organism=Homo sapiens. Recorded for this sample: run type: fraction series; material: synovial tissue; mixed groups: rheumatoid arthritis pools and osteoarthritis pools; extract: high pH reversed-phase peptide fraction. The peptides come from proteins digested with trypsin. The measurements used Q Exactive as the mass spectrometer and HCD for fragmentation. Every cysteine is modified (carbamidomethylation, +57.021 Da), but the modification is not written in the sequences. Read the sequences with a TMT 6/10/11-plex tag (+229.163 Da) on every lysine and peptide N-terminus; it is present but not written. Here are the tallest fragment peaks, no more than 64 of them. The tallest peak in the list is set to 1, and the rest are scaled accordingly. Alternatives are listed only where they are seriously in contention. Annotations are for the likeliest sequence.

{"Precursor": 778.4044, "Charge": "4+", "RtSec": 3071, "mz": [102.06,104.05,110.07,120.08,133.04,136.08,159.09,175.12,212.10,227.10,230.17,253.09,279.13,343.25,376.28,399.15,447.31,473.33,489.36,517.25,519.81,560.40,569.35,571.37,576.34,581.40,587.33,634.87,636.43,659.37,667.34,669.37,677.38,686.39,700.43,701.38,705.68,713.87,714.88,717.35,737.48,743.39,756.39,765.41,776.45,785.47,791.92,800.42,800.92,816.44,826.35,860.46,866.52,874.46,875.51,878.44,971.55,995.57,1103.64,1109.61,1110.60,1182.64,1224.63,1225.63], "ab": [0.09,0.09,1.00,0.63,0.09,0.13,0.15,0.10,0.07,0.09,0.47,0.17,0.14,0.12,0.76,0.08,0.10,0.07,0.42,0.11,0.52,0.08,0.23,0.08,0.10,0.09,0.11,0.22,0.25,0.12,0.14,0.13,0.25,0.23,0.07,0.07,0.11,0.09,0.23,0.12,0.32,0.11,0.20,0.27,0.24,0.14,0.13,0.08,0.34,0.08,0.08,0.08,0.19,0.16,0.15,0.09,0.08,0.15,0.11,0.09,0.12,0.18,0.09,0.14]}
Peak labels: {"175.12": "y1 +R", "587.33": "y5", "686.39": "y6 +V", "785.47": "y7 +V", "971.55": "y8 +W", "1182.64": "y10 +PN", "576.34": "b3 +AFQ", "677.38": "b4 +T", "776.45": "b5 +V", "875.51": "b6 +V", "1103.64": "b8 +LD", "669.37": "y6-NH3", "659.37": "b4-H2O", "399.15": "int. DPEG", "102.06": "immonium E", "120.08": "immonium F", "159.09": "immonium W", "230.17": "tag ion"}
Best match: AFQTVVLDPEGDAQIDPNWVVLNQGR [fairly confident, 90%]
Modifications: only the fixed ones; Elemental formula: C136[13C]4H217N36[15N]O43; Monoisotopic mass: 3109.6036 Da; Matched intensity: 28%; Cleavages seen: 11 of 25; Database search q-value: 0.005; Protein: Cartilage oligomeric matrix protein (COMP, P49747); Protein's organism: Homo sapiens; Neutral mass: 3109.588 Da